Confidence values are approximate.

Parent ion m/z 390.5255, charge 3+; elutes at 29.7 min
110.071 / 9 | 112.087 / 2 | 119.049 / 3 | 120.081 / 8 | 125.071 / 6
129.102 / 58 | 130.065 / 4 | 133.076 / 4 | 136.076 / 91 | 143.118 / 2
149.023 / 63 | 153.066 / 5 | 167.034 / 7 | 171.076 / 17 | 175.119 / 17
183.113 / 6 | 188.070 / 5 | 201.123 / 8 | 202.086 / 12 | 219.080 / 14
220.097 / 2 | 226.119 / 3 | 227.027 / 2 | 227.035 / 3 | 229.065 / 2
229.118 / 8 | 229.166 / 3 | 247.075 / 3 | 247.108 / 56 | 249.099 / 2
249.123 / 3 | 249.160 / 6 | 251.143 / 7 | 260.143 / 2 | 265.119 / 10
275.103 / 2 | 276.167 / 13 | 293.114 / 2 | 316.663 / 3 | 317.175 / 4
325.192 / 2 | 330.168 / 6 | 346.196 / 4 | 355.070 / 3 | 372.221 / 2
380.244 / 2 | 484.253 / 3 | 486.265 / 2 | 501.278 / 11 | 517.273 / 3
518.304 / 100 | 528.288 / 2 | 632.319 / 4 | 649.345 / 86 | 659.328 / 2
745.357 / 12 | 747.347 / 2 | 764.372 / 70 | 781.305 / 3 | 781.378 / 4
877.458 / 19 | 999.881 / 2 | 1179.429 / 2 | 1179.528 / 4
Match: EYLDMKNTR - 99%
Modified residues: none | Mass error: +0.0 ppm | Backbone bonds with an ion: 6 of 8 | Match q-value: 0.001
Fragment ions:
110.071 / 9 = ? | 112.087 / 2 = immonium R-NH3 | 119.049 / 3 = ? | 120.081 / 8 = ? | 125.071 / 6 = ?
129.102 / 58 = ? | 130.065 / 4 = ? | 133.076 / 4 = ? | 136.076 / 91 = immonium Y | 143.118 / 2 = ?
149.023 / 63 = ? | 153.066 / 5 = ? | 167.034 / 7 = ? | 171.076 / 17 = ? | 175.119 / 17 = y1
183.113 / 6 = ? | 188.070 / 5 = ? | 201.123 / 8 = LD-CO internal | 202.086 / 12 = ? | 219.080 / 14 = DM-CO internal
220.097 / 2 = ? | 226.119 / 3 = ? | 227.027 / 2 = ? | 227.035 / 3 = ? | 229.065 / 2 = ?
229.118 / 8 = LD internal | 229.166 / 3 = ? | 247.075 / 3 = DM internal | 247.108 / 56 = ? | 249.099 / 2 = ?
249.123 / 3 = ? | 249.160 / 6 = ? | 251.143 / 7 = y4-NH3++ | 260.143 / 2 = MK internal | 265.119 / 10 = a2
275.103 / 2 = b2-H2O | 276.167 / 13 = y2 | 293.114 / 2 = b2 | 316.663 / 3 = y5-NH3++ | 317.175 / 4 = ?
325.192 / 2 = ? | 330.168 / 6 = ? | 346.196 / 4 = ? | 355.070 / 3 = ? | 372.221 / 2 = ?
380.244 / 2 = ? | 484.253 / 3 = ? | 486.265 / 2 = ? | 501.278 / 11 = y4-NH3 | 517.273 / 3 = ?
518.304 / 100 = y4 | 528.288 / 2 = ? | 632.319 / 4 = y5-NH3 | 649.345 / 86 = y5 | 659.328 / 2 = ?
745.357 / 12 = ? | 747.347 / 2 = y6-NH3 | 764.372 / 70 = y6 | 781.305 / 3 = ? | 781.378 / 4 = ?
877.458 / 19 = y7 | 999.881 / 2 = ? | 1179.429 / 2 = ? | 1179.528 / 4 = ?

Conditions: Sampled organism(s): Homo sapiens. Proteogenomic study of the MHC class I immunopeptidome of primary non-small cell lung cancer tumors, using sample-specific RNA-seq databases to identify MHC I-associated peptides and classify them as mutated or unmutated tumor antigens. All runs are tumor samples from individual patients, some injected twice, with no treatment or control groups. Sample conditions: material: lung tumor tissue; clinical group: non-small cell lung carcinoma; extract: MHC class I immunoprecipitation (W6/32), eluted peptides. Protease digestion: not performed. For these measurements the instrument was orbitrap.